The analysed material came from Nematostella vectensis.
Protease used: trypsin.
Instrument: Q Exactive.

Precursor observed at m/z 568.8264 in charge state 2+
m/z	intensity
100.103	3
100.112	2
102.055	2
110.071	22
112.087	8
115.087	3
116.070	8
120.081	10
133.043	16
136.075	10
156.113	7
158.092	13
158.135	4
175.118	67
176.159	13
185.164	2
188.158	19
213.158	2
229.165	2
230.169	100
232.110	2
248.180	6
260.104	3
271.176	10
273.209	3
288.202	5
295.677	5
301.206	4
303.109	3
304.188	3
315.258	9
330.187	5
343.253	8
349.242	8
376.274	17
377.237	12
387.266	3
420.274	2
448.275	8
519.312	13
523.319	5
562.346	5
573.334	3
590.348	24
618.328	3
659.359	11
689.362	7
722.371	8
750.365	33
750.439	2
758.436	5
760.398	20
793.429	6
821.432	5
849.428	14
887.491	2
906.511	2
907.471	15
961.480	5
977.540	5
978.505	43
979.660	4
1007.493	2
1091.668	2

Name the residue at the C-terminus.
It is arginine (R).

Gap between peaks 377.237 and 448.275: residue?
They sit 71.038 apart, and that matches alanine (A) (residue mass 71.037).

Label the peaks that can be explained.
175.118 (y1 +R), 288.202 (y2 +L), 387.266 (y3 +V), 618.328 (y5 +AC(cam)), 760.398 (y7 +AA), 377.237 (b1 +(tmt)-F), 448.275 (b2 +A), 519.312 (b3 +A), 590.348 (b4 +A), 158.092 (y1-NH3), 271.176 (y2-NH3), 349.242 (a1), 420.274 (a2), 303.109 (internal AAC(cam)), 112.087 (immonium R-NH3), 120.081 (immonium F), 133.043 (immonium C(cam)), 230.169 (cleaved tag)

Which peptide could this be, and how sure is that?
{"(tmt)-FAAAC(cam)VLR": "very strong"}

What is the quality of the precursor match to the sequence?
Theoretical m/z = 568.8260, thus error = +0.7 ppm.

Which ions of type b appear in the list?
b1, b2, b3 and b4.